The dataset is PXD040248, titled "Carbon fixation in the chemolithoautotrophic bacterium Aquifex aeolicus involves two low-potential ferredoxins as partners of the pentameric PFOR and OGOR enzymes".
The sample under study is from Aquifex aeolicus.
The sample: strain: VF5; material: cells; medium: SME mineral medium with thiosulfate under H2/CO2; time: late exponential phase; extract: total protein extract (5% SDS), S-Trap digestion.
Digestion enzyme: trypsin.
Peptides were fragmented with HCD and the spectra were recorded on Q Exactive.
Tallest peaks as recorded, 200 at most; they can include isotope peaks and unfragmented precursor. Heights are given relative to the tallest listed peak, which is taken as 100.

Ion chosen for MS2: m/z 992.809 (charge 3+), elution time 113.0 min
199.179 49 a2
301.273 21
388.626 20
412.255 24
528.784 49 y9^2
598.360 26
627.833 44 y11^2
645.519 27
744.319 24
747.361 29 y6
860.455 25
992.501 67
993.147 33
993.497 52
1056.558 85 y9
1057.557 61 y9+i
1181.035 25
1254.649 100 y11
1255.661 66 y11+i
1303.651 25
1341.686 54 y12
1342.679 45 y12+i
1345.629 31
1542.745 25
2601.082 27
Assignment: LLDEDKGPNTGGM(ox)GAYSPTPVINEEVEK
Estimated confidence: tentative, 60%
Next best: other (tentative, 40%)
Observed mass: 2975.405 Da